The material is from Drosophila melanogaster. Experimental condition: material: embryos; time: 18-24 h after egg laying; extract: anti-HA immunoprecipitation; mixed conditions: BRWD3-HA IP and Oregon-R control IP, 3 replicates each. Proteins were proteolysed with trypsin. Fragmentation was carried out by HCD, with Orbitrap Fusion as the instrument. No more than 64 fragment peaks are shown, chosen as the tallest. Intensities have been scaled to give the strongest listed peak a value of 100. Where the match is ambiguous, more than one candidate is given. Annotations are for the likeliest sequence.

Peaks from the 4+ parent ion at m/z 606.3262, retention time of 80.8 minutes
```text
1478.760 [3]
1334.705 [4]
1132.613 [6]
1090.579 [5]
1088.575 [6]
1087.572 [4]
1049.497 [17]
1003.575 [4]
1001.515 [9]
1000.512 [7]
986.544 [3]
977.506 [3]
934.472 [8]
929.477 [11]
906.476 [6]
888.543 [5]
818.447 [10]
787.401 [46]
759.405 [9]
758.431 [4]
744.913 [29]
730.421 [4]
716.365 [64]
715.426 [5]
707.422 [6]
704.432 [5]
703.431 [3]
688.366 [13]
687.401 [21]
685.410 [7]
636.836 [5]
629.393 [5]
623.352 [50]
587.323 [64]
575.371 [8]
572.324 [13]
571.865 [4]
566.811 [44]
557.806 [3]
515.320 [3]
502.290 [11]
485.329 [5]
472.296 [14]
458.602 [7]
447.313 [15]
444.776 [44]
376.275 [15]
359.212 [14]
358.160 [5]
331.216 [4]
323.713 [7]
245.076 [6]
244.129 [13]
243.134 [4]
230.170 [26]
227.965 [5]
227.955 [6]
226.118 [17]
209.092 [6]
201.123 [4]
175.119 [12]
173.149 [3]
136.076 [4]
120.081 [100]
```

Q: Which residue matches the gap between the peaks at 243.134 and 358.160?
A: A residue mass of 115.027, that of aspartate (D), matches the observed gap of 115.026.

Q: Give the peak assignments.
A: 120.081 imm. F; 175.119 y1; 230.170 intact tag; 243.134 b2; 323.713 y3++; 358.160 b3; 444.776 y5++; 502.290 y6++; 557.806 y7-H2O++; 566.811 y7++; 623.352 y8++; 629.393 y3-NH3; 636.836 b9-H2O++; 758.431 y4-NH3; 888.543 y5; 986.544 y6-NH3; 1003.575 y6; 1090.579 y14++; 1132.613 y7

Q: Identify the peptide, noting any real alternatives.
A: ELDEAFDK[TMT6plex]IEDLENK[TMT6plex]R
How sure: 99%
Alternatives: -

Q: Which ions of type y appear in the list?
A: y1, y3, y5, y6, y7, y8 and y14.